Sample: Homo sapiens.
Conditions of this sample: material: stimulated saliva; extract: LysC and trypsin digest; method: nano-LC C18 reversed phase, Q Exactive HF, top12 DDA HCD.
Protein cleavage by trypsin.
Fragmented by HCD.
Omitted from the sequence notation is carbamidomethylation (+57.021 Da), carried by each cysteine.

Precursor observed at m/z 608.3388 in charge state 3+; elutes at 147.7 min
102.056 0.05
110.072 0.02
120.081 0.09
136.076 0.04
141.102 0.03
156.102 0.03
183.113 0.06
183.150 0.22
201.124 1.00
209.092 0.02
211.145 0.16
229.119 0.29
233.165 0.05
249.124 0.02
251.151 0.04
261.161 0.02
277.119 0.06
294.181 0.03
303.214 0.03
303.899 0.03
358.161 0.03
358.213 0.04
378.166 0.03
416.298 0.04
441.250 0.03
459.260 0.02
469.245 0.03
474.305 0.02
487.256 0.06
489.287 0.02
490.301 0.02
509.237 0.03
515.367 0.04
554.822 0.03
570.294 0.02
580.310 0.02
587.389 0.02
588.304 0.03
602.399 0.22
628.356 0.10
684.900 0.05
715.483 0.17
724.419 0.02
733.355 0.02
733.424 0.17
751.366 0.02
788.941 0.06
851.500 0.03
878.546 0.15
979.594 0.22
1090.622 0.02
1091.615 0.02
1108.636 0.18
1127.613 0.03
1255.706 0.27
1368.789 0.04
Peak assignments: Imm-E = 102.056; Imm-F = 120.081; Imm-Y = 136.076; int. PL-CO = 183.150; a2 = 201.124; int. PL = 211.145; b2 = 229.119; int. LF-CO = 233.165; int. FE-CO = 249.124; int. LF = 261.161; int. FE = 277.119; y2 = 303.214; b3 = 358.161; int. PLF = 358.213; int. FET = 378.166; y3 = 416.298; int. EPLF = 487.256; y12³⁺ = 489.287; y8²⁺ = 490.301; y4 = 515.367; y9²⁺ = 554.822; int. PLFET = 588.304; y5 = 602.399; y10²⁺ = 628.356; y11²⁺ = 684.900; y6 = 715.483; y12-H2O²⁺ = 724.419; y12²⁺ = 733.424; int. PLFETY = 751.366; y13-H2O²⁺ = 788.941; y7 = 878.546; y8 = 979.594; y9-H2O = 1090.622; y9-NH3 = 1091.615; y9 = 1108.636; y10 = 1255.706; y11 = 1368.789
Best candidate: N[Deamidated]LEPLFETYLSVLRK (99%)
Precursor mass error: +3.8 ppm; Matched intensity: 88%; Source protein: Keratin, type II cytoskeletal 4 (KRT4, P19013); Organism: Homo sapiens; Residues whose order the peaks leave open: N1-L2, R14-K15